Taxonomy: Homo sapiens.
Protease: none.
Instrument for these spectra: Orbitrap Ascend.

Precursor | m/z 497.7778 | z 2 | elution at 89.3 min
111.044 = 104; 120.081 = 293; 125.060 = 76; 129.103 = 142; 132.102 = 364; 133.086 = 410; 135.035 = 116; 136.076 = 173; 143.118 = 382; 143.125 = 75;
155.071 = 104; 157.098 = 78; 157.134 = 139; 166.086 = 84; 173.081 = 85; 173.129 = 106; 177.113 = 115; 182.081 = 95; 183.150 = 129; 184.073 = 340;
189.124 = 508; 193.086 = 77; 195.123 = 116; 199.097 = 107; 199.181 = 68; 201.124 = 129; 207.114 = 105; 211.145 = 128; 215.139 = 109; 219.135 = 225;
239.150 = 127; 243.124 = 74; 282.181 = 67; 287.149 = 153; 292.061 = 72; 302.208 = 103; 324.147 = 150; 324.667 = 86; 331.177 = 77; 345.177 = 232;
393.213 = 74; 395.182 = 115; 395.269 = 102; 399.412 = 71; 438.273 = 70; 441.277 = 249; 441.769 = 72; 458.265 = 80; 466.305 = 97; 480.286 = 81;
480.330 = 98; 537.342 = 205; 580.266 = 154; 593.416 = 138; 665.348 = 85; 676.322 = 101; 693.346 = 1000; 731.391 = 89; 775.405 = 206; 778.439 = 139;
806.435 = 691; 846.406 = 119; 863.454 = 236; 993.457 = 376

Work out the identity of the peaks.
y1 132.102; y2 189.124; y3 302.208; b2 324.147; b3 395.182; b5 580.266; b6 693.346; b7 806.435; b8 863.454; b6-NH3 676.322; a6 665.348; a7 778.439

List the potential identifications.
WHAQGIIGL - 0.98

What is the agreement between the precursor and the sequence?
The m/z calculates to 497.7771, so the error is +1.5 ppm.

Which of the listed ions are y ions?
y1, y2 and y3.